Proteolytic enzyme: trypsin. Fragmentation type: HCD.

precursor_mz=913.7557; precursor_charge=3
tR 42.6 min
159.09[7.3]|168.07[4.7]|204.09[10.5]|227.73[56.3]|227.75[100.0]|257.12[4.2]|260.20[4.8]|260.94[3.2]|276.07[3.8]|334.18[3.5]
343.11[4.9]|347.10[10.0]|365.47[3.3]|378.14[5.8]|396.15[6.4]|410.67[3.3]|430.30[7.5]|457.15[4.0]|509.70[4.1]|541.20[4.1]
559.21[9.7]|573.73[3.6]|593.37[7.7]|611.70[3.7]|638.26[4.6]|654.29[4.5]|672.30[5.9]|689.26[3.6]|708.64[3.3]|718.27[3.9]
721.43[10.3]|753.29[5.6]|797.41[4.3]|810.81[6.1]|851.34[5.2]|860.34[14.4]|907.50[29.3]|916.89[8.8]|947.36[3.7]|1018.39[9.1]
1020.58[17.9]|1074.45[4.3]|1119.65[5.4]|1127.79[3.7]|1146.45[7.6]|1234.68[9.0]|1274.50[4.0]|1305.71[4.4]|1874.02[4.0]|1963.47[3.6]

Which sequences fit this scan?
#1 EEHYLC[Carbamidomethyl]DAQQC[Carbamidomethyl]ADVIWQYGLLK - 99%

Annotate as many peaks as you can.
907.50 = y7, 1020.58 = y8, 860.34 = b14++, 721.43 = y6, 347.10 = internal-C[Carbamidomethyl]DA, 559.21 = b4, 1018.39 = b8, 1234.68 = y10, 916.89 = b15++, 593.37 = y5, 1146.45 = b9, 430.30 = y4, 159.09 = W immonium, 396.15 = b3, 810.81 = b13++, 672.30 = b5, 378.14 = b3-H2O, 753.29 = b12++, 1119.65 = y9, 851.34 = b14-H2O++, 260.20 = y2, 654.29 = b5-H2O, 1305.71 = y11, 797.41 = y13++, 257.12 = internal-QQ, 509.70 = b8++, 541.20 = b4-H2O, 1274.50 = b10, 276.07 = internal-C[Carbamidomethyl]D, 947.36 = b7, 573.73 = b9++, 334.18 = internal-YGL

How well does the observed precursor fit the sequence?
Error -0.6 ppm vs. calculated m/z 913.7562.

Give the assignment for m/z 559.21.
The ion observed at m/z 559.21 is b4. It represents the first 4 residues (EEHY), charge 1+.